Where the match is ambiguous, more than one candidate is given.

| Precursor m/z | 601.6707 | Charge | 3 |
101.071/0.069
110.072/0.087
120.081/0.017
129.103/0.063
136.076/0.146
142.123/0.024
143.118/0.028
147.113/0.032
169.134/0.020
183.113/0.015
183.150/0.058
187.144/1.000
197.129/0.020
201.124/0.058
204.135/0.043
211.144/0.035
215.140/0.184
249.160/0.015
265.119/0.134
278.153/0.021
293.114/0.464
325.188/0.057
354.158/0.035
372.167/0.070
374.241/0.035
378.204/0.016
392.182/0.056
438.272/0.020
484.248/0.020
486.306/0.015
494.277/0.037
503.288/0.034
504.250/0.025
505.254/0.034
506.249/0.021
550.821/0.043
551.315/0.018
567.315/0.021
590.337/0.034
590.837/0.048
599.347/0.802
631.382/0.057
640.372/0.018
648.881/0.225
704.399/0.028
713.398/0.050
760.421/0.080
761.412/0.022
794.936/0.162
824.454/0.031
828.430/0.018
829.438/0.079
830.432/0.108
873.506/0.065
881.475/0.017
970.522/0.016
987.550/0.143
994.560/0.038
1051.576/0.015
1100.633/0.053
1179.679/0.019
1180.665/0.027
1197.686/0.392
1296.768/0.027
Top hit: TIYEVPLNLEKEGLGK - 50%; alternatively TIYEVPLNLEKEGIGK - 50%
I/L variants: identical fragment masses.
Fragment matches, taking the likeliest candidate: y1-H2O (129.10); Imm-Y (136.08); y1 (147.11); internal-PL-CO (183.15); a2 (187.14); b2-H2O (197.13); y2 (204.14); internal-PL (211.14); b2 (215.14); internal-YE-CO (265.12); internal-YE (293.11); internal-PLN (325.19); y4 (374.24); b3 (378.20); internal-YEV (392.18); internal-PLNL (438.27); y9²⁺ (494.28); y5 (503.29); y10²⁺ (550.82); internal-PLNLE (567.32); y11-H2O²⁺ (590.34); y11-NH3²⁺ (590.84); y11²⁺ (599.35); y6 (631.38); y12-NH3²⁺ (640.37); y12²⁺ (648.88); y13-H2O²⁺ (704.40); y13²⁺ (713.40); y7 (760.42); y14²⁺ (794.94); y8 (873.51); y9-NH3 (970.52); y9 (987.55); y10 (1100.63); y11-H2O (1179.68); y11-NH3 (1180.67); y11 (1197.69)

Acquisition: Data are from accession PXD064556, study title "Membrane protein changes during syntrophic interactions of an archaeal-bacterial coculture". Species listed for the study: Nitratidesulfovibrio vulgaris str. Hildenborough and Methanococcus maripaludis S2. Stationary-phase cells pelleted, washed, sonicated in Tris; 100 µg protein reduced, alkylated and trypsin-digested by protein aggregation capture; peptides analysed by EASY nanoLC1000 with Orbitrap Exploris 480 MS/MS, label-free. The sample: treatment: monoculture; material: whole cells; medium: CCMA medium, anaerobic, 37 °C; time: stationary phase. For digestion, trypsin was used. Spectra from Orbitrap Exploris 480, fragmentation method HCD.